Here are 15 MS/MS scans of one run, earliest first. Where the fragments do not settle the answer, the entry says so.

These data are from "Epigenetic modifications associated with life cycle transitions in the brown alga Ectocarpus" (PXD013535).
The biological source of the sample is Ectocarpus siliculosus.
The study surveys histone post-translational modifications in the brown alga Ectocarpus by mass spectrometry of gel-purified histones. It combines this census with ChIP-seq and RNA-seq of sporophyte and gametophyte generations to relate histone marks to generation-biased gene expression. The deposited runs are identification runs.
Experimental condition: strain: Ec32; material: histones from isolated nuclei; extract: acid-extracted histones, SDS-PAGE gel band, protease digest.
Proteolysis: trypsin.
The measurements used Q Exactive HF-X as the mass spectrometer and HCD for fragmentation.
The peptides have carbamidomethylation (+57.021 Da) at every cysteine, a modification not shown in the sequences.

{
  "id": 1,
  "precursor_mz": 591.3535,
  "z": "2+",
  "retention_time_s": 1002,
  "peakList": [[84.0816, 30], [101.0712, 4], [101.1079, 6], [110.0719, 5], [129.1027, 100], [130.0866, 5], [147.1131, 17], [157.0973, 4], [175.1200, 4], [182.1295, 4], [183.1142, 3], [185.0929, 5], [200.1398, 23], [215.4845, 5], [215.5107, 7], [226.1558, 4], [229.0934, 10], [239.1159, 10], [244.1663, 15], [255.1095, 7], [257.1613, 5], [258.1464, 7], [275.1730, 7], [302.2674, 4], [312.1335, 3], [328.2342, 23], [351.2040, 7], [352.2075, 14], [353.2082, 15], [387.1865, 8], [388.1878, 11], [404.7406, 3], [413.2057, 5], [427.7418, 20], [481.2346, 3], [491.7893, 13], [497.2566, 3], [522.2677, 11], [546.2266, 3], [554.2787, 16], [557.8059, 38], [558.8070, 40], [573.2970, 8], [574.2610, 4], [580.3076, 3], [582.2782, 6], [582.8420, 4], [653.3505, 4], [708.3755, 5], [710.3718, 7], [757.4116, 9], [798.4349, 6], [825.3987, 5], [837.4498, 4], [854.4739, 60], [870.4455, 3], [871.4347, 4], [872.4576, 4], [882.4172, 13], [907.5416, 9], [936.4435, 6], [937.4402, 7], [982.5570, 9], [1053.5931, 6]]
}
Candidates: {"KAKPPSQAVQK": "very strong"}
Calculated monoisotopic mass: 1180.6928 Da
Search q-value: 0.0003
Assignments:
y1: 147.11
y2: 275.17
y7: 757.41
y8: 854.47
y8 2+: 427.74
y9: 982.56
y9 2+: 491.79
y10: 1053.59
b2: 200.14
b3: 328.23
b8 2+: 404.74
b9: 907.54
y1-H2O: 129.10
y1-NH3: 130.09
y2-H2O: 257.16
y2-NH3: 258.15
y8-NH3: 837.45
b2-H2O: 182.13
b2-NH3: 183.11
a1: 101.11
parent-NH3 2+: 582.84
internal-PPSQAV: 580.31
imm. K-NH3: 84.08
imm. Q: 101.07

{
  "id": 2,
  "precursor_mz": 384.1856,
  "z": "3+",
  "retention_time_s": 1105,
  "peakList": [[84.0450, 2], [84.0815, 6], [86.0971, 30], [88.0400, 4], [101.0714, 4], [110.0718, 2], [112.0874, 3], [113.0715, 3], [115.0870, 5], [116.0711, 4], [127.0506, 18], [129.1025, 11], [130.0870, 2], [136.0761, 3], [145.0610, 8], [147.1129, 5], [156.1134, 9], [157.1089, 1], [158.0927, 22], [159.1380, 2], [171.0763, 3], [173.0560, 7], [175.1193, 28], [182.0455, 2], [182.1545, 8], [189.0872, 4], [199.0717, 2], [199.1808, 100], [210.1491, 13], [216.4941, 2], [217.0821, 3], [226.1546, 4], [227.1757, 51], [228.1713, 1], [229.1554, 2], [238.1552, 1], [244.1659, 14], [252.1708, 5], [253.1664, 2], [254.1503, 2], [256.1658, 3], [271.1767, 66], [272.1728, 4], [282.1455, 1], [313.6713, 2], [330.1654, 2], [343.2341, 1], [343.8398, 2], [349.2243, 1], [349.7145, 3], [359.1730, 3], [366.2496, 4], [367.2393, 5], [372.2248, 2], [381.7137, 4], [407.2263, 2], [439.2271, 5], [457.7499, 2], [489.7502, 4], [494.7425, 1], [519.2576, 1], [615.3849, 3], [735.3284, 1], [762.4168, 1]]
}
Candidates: {"GDTDM(ox)GSKVPK": "strong"}
Calculated monoisotopic mass: 1149.5336 Da
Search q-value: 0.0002
Assignments:
y1: 147.11
y2: 244.17
y3: 343.23
y6: 615.38
y7: 762.42
y7 2+: 381.71
y8 2+: 439.23
y9 2+: 489.75
b2: 173.06
y1-H2O: 129.10
y1-NH3: 130.09
y2-H2O: 226.15
y7-CH4SO 2+: 349.71
y8-CH4SO 2+: 407.23
y9-CH4SO 2+: 457.75
a2: 145.06
imm. K-NH3: 84.08
imm. D: 88.04

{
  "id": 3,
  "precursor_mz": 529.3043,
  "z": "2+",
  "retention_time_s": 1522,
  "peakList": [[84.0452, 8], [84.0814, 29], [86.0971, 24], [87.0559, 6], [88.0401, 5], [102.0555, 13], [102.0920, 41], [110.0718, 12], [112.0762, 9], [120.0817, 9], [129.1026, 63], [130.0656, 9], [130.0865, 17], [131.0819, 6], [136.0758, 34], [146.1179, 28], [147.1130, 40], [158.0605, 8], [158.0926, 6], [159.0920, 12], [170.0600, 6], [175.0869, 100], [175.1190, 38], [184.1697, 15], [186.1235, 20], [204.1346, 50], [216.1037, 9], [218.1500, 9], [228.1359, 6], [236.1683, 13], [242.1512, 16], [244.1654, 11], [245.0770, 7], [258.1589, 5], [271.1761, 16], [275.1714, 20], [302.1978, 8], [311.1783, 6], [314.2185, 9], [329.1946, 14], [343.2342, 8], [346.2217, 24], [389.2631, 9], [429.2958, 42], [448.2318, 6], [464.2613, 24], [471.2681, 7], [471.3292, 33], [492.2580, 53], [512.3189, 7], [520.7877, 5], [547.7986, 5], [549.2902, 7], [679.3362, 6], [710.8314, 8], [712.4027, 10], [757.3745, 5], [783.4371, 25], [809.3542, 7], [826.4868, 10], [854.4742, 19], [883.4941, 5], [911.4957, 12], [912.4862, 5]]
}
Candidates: {"DVRDILAAGK": "weak", "LREELAAAGK": "very weak"}
Assignments under the best match:
y1: 147.11
y2: 204.13
y3: 275.17
b6: 712.40
b7: 783.44
b8: 854.47
b9: 911.50
y1-H2O: 129.10
y1-NH3: 130.09
y2-H2O: 186.12
y8-NH3: 826.49
a1: 88.04
parent-NH3 2+: 520.79
imm. K-NH3: 84.08
imm. L/I: 86.10

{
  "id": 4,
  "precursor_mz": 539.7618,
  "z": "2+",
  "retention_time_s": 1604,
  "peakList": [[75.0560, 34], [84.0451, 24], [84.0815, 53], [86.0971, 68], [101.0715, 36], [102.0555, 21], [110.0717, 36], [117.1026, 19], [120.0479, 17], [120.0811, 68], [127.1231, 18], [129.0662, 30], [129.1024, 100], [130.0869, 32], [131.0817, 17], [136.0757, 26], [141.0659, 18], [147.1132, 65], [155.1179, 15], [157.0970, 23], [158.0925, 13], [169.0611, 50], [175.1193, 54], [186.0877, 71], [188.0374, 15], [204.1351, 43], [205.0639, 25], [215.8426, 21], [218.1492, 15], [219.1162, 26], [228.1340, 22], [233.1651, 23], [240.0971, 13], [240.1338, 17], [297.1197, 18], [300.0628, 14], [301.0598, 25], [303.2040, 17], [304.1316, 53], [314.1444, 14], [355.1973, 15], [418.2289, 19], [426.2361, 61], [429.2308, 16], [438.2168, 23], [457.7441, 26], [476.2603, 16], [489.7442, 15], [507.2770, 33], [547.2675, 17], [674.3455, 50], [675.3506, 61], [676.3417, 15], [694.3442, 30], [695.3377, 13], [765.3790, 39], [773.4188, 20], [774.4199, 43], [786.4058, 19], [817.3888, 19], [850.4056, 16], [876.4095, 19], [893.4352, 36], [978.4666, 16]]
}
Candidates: {"GQQAFEEAAK": "very strong"}
Calculated monoisotopic mass: 1077.5091 Da
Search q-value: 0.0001
Assignments:
y1: 147.11
y2: 218.15
y4: 418.23
y5: 547.27
y6: 694.34
y7: 765.38
y8: 893.44
b2: 186.09
b3: 314.14
y1-H2O: 129.10
y1-NH3: 130.09
y6-H2O: 676.34
y8-NH3: 876.41
y8-H2O 2+: 438.22
b2-NH3: 169.06
b3-NH3: 297.12
a2: 158.09
imm. E-H2O: 84.05
imm. K-NH3: 84.08
imm. Q: 101.07
imm. E: 102.06
imm. F: 120.08
Likely also present: VGM(ox)VGDAQVGK/2 at m/z 538.77, with b2 157.10, y2 204.14, y3 303.20, b3 304.13, y7 674.35, y8 773.42

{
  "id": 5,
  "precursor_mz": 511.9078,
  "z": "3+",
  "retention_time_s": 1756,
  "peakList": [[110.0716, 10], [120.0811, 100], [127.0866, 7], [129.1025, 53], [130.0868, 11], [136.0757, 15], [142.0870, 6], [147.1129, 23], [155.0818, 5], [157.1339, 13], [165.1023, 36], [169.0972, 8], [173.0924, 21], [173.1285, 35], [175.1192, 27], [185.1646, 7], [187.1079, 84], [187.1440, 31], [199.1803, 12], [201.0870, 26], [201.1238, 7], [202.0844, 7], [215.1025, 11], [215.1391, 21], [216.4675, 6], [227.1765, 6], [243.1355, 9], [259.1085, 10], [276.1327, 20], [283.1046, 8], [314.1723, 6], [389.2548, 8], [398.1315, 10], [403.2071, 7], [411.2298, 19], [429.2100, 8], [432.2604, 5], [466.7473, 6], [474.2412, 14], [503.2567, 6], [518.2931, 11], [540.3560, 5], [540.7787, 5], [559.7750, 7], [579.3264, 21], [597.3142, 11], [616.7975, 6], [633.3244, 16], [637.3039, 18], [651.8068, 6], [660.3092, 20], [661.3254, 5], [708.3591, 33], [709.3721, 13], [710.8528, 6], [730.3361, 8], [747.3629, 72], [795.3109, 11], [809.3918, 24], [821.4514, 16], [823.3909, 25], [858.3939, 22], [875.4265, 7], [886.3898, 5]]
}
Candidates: {"DVSNSFNHHYSVK": "strong"}
Calculated monoisotopic mass: 1532.7008 Da
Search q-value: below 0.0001
Assignments:
y1: 147.11
y5: 633.32
y9 2+: 559.78
y10 2+: 616.80
y11 2+: 660.31
b2: 215.10
y1-H2O: 129.10
y1-NH3: 130.09
y11-NH3 2+: 651.81
a2: 187.11
imm. H: 110.07
imm. F: 120.08
imm. Y: 136.08

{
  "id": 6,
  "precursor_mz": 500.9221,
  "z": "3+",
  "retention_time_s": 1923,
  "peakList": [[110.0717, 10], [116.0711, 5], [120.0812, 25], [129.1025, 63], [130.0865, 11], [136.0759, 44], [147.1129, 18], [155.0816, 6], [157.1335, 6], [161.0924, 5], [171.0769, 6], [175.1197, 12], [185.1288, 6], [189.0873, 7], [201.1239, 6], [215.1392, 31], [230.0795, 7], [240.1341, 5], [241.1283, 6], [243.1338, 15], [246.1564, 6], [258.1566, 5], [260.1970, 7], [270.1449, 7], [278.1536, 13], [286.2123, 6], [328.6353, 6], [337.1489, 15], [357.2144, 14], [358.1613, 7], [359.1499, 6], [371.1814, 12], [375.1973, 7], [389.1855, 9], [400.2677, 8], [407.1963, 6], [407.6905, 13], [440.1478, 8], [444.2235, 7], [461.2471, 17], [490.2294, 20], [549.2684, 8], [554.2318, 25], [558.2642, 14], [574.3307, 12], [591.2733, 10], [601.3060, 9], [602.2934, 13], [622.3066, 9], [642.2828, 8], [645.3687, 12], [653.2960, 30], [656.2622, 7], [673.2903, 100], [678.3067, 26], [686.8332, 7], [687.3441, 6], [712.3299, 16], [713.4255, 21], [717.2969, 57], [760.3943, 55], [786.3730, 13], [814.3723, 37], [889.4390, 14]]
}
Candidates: {"KEGPFKPDTYRY": "strong"}
Calculated monoisotopic mass: 1499.7409 Da
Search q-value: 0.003
Assignments:
y4: 602.29
y6: 814.37
y6 2+: 407.69
y10 2+: 622.31
y11 2+: 686.83
b2-H2O: 240.13
imm. F: 120.08
imm. Y: 136.08
Likely also present: TREGNDLYM(ox)EMK/3 at m/z 501.56, with y1 147.11, b2 258.16, y2 278.15, y3 407.20, b4 444.22, y4 554.23, b5 558.26, b6 673.29, y5 717.30, b7 786.37

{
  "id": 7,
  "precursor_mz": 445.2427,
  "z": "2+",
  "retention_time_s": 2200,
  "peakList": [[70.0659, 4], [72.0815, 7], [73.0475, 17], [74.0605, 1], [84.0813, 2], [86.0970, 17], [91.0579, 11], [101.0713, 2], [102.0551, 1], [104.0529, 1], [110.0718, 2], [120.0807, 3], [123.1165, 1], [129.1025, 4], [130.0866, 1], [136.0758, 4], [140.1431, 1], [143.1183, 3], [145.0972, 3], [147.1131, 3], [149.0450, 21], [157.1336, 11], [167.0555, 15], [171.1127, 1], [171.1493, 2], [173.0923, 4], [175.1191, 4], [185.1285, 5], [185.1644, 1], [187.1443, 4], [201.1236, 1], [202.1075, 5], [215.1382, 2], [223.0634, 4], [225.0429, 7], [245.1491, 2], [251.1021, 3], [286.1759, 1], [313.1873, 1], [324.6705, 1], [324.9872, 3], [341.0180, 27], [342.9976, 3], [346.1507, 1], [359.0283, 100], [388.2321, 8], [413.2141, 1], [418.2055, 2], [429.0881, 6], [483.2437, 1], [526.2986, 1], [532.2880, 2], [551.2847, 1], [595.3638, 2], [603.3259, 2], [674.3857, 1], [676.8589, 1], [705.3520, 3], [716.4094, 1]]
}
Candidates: {"ALGPEFQK": "strong"}
Calculated monoisotopic mass: 888.4705 Da
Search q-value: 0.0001
Assignments:
y1: 147.11
y4: 551.28
y5 2+: 324.67
y6: 705.35
b2: 185.13
y1-H2O: 129.10
y1-NH3: 130.09
a2: 157.13
imm. P: 70.07
imm. K-NH3: 84.08
imm. L/I: 86.10
imm. Q: 101.07
imm. E: 102.06
imm. F: 120.08

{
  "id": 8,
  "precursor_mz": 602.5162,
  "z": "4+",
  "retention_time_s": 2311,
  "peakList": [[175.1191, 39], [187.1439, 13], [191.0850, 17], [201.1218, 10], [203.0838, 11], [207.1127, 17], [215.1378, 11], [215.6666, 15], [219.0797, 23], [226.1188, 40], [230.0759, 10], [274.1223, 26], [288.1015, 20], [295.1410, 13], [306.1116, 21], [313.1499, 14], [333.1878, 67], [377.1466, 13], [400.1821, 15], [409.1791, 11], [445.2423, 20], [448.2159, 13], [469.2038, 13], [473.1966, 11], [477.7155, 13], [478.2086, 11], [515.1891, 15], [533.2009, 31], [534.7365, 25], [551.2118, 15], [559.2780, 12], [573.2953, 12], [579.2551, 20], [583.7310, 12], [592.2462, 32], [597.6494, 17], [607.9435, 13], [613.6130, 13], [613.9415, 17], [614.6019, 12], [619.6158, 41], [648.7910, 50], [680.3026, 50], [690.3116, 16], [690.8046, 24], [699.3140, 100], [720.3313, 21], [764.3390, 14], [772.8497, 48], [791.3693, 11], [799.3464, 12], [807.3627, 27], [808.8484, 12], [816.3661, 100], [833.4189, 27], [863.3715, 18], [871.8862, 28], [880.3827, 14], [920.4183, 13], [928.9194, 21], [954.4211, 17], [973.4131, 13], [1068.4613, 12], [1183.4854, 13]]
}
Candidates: {"GTM(ox)ASSPQSFTLDNHHTMDTGR": "very strong"}
Calculated monoisotopic mass: 2406.0329 Da
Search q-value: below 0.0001
Assignments:
y1: 175.12
y3: 333.19
y4: 448.22
y5: 579.26
y6: 680.30
y7 2+: 409.18
y8: 954.42
y8 2+: 477.72
y9: 1068.46
y9 2+: 534.74
y10: 1183.49
y10 2+: 592.25
y11 2+: 648.79
y12 2+: 699.31
y13 2+: 772.85
y14 2+: 816.37
y16 2+: 928.92
y16 3+: 619.62
b3: 306.11
b4: 377.15
b6: 551.21
y7-H2O: 799.35
y7-H2O 2+: 400.18
y8-NH3 2+: 469.20
y10-NH3 2+: 583.73
y12-H2O 2+: 690.31
y12-NH3 2+: 690.80
y13-NH3 2+: 764.34
y14-H2O 2+: 807.36
y15-NH3 2+: 871.89
b3-H2O: 288.10
b4-CH4SO: 313.15
b6-H2O: 533.20
internal-TL-CO: 187.14
internal-M(ox)A-CO: 191.09
internal-TL: 215.14
internal-M(ox)A: 219.08
internal-PQ: 226.12
internal-DN: 230.08
Likely also present: MAAVIM(ox)GAPGSGK/2 at m/z 603.30, with b2 203.08, b3 274.12, y5 445.24, y7 573.30, y8 720.33, y9 833.42

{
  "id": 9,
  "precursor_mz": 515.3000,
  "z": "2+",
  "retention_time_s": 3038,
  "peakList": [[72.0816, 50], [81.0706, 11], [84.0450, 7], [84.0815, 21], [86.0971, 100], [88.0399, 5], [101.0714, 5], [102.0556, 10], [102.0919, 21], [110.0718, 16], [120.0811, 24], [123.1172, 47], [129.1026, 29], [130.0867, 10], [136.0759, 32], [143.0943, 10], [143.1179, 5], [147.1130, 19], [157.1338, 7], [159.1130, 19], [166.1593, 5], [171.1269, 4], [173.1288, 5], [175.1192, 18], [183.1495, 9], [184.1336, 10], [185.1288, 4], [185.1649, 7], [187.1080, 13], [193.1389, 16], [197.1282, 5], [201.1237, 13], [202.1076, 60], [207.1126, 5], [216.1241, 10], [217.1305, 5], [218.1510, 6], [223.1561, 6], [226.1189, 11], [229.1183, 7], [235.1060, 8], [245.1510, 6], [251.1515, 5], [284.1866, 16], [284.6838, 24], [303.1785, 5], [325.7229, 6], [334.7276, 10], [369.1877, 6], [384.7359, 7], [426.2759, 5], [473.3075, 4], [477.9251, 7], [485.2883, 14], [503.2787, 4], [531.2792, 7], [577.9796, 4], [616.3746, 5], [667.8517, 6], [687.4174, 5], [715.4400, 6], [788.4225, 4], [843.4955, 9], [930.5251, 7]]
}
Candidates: {"VSGALENLVK": "very strong"}
Calculated monoisotopic mass: 1028.5866 Da
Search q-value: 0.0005
Assignments:
y1: 147.11
y4: 473.31
y6: 715.44
y8: 843.50
y9: 930.53
b2: 187.11
y1-H2O: 129.10
y1-NH3: 130.09
y7-H2O 2+: 384.74
b3-H2O: 226.12
a2: 159.11
imm. V: 72.08
imm. E-H2O: 84.05
imm. K-NH3: 84.08
imm. L/I: 86.10
imm. E: 102.06

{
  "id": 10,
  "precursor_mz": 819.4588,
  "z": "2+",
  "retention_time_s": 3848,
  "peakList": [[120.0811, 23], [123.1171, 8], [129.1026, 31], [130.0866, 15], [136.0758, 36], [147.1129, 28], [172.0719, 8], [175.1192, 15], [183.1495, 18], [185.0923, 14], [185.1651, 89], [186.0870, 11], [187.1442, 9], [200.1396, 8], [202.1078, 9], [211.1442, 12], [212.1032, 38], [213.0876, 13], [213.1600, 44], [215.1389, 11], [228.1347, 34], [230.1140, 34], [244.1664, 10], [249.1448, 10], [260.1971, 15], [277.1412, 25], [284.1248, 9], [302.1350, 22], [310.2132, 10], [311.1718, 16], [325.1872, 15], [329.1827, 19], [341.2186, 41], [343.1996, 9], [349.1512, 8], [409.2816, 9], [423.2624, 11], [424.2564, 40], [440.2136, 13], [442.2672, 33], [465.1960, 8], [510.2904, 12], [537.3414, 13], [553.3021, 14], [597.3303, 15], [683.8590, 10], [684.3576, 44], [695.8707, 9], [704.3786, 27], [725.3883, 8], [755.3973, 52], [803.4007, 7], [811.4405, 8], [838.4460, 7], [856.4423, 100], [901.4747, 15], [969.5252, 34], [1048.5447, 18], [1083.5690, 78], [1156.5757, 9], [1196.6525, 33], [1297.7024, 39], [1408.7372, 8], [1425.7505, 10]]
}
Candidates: {"LVQTLNITASSSYIK": "very strong"}
Calculated monoisotopic mass: 1636.9036 Da
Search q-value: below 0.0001
Assignments:
y1: 147.11
y2: 260.20
y3: 423.26
y4: 510.29
y5: 597.33
y6: 684.36
y7: 755.40
y8: 856.44
y9: 969.53
y10: 1083.57
y11: 1196.65
y12: 1297.70
y13: 1425.75
b2: 213.16
b3: 341.22
b4: 442.27
y1-H2O: 129.10
y1-NH3: 130.09
y13-NH3: 1408.74
y13-H2O 2+: 704.38
b4-H2O: 424.26
b5-H2O: 537.34
a2: 185.17
internal-TL-CO: 187.14
internal-VQ-CO: 200.14
internal-QT-H2O: 212.10
internal-TL: 215.14
internal-VQ: 228.13
internal-QT: 230.11
internal-VQT-H2O: 311.17
internal-QTL-H2O: 325.19
internal-VQT: 329.18
internal-QTL: 343.20
imm. Y: 136.08

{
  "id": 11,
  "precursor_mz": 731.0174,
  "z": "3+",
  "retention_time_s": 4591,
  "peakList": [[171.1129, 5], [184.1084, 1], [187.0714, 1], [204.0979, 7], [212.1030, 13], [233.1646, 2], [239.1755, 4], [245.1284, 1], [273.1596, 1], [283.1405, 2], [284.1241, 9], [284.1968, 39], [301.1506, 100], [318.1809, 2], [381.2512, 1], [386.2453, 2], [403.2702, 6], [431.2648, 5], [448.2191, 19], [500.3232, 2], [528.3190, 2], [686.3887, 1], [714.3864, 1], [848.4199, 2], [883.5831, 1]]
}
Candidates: {"IAYGGAQDYFGVTPDVTTMGK": "weak"}
Assignments:
y8: 848.42

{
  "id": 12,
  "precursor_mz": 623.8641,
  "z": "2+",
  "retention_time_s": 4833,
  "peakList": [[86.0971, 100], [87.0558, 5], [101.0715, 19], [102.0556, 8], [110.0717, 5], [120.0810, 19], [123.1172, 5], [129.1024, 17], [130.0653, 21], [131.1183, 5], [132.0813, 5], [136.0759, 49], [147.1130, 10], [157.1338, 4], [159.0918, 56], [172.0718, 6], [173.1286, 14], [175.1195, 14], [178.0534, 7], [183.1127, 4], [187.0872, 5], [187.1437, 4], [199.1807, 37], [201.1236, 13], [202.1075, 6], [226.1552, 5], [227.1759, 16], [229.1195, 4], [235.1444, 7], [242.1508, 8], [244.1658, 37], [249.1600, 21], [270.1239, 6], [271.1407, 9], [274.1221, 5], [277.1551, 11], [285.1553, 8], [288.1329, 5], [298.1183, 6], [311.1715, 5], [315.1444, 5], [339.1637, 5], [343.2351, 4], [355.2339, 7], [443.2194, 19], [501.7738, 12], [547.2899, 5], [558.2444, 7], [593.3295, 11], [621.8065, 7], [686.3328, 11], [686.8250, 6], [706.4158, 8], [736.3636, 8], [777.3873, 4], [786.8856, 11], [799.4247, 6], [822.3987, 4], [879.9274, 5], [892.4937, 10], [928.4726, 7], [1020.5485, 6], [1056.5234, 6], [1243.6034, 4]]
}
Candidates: {"ILQWLSYVPK": "very strong"}
Calculated monoisotopic mass: 1245.7121 Da
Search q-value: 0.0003
Assignments:
y1: 147.11
y2: 244.17
y3: 343.24
y5: 593.33
y6: 706.42
y7: 892.49
y8: 1020.55
b2: 227.18
b3: 355.23
y1-H2O: 129.10
y2-H2O: 226.16
y8-H2O 2+: 501.77
a2: 199.18
internal-LS-CO: 173.13
internal-LS-H2O: 183.11
internal-LS: 201.12
internal-LQ: 242.15
internal-QW: 315.14
imm. L/I: 86.10
imm. Q: 101.07
imm. Y: 136.08
imm. W: 159.09
Likely also present: IYVGNLAWTVEWQELKDHMR/4 at m/z 622.82, with y1 175.12, b2 277.16, y3 443.22, b5 547.29, y4 558.24, y6 799.42, y7 928.47, y8 1056.52

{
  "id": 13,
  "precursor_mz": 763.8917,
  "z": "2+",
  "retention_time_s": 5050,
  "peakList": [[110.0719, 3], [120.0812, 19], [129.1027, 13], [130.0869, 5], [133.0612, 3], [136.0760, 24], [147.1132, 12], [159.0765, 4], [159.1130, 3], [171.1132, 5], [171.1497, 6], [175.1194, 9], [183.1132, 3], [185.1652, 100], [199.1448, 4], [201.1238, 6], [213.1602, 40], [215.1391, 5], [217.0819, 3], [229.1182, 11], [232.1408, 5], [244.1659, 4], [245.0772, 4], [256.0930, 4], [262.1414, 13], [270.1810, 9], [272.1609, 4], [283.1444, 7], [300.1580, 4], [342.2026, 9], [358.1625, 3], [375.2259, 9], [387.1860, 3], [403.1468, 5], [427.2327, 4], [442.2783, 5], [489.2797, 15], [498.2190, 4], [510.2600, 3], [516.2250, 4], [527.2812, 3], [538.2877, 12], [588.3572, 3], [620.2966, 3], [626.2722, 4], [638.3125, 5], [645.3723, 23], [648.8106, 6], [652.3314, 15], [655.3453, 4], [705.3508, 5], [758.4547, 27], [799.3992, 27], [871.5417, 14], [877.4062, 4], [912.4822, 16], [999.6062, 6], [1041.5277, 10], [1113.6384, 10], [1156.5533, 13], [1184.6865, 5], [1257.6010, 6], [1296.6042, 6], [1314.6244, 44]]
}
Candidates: {"VLGTDELFNYLDK": "very strong"}
Calculated monoisotopic mass: 1525.7664 Da
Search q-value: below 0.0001
Assignments:
y1: 147.11
y2: 262.14
y3: 375.23
y4: 538.29
y5: 652.33
y6: 799.40
y7: 912.48
y8: 1041.53
y9: 1156.55
y10: 1257.60
y11: 1314.62
b2: 213.16
b3: 270.18
y1-H2O: 129.10
y1-NH3: 130.09
y10-H2O 2+: 620.30
y11-H2O: 1296.60
y11-H2O 2+: 648.81
y12-H2O 2+: 705.35
a2: 185.17
internal-GT: 159.08
internal-LG: 171.11
internal-LD-CO: 201.12
internal-TD: 217.08
internal-LD: 229.12
internal-DE: 245.08
internal-LGT: 272.16
internal-DEL: 358.16
internal-LGTD: 387.19
internal-GTDE: 403.15
imm. F: 120.08
imm. Y: 136.08

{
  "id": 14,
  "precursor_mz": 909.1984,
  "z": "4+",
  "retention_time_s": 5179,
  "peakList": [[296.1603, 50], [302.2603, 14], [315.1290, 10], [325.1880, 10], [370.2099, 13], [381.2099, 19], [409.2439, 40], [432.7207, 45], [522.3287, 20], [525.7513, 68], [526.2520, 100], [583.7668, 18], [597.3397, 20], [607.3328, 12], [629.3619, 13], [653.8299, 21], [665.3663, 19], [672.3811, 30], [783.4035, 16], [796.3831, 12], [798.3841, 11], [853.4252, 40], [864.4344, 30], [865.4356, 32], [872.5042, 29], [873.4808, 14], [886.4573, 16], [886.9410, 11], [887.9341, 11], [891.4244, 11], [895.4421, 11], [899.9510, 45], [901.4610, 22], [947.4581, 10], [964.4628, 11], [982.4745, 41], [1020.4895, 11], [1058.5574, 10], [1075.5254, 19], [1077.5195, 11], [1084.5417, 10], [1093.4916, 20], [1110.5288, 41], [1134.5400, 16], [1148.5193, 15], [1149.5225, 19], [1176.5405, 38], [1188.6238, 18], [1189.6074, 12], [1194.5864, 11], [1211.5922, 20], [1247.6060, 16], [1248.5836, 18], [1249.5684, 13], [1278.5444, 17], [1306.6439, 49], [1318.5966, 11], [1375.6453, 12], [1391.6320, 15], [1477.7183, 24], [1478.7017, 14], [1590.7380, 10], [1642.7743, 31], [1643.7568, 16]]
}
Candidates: {"IGAQGAVGEAQTQFGQSVAENIGNPVQEGMGQVFSK": "strong"}
Calculated monoisotopic mass: 3632.7529 Da
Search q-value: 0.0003
Assignments:
y3: 381.21
y6: 665.37
y8: 853.43
y9: 982.47
y10: 1110.53
y12: 1306.64
y12 2+: 653.83
y14: 1477.72
b4: 370.21
b7: 597.34
b9: 783.40
b13: 1211.59
y5-NH3 2+: 296.16
y9-H2O: 964.46
y10-NH3: 1093.49
b13-NH3: 1194.59
internal-AEN: 315.13
internal-PVQ: 325.19

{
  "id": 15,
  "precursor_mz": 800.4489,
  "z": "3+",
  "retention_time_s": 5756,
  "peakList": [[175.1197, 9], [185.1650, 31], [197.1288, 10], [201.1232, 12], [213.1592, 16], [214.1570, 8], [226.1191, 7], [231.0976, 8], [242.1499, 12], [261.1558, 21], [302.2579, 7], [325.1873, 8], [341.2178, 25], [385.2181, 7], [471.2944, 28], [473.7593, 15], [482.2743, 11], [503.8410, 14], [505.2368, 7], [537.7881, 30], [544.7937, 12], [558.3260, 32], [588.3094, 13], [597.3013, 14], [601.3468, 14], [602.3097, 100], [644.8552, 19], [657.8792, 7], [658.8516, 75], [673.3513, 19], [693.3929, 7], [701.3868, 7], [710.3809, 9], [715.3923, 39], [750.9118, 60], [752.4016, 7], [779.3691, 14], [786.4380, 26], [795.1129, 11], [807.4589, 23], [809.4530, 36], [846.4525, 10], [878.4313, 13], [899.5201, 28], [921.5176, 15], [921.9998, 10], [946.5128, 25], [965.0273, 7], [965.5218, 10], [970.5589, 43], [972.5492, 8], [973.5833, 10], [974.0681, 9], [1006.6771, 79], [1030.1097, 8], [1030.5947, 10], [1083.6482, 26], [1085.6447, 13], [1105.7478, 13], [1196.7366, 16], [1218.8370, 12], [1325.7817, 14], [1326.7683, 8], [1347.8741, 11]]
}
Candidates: {"DLRPDIVHQELLALLDSPLNK": "very strong"}
Calculated monoisotopic mass: 2398.3220 Da
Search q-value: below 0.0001
Assignments:
y2: 261.16
y4: 471.29
y5: 558.33
y6: 673.35
y7: 786.44
y8: 899.52
y9: 970.56
y10: 1083.65
y11: 1196.74
y12: 1325.78
b3: 385.22
b4: 482.27
b5: 597.30
b6: 710.38
b7: 809.45
b8: 946.51
b8 2+: 473.76
b9 2+: 537.79
b10 2+: 602.31
b11 2+: 658.85
b12 2+: 715.39
b13 2+: 750.91
b14 2+: 807.46
b16 2+: 921.52
b17 2+: 965.03
a2: 201.12
internal-IV-CO: 185.17
internal-IV: 213.16
internal-PLN: 325.19
b17 2+ isotope: 965.52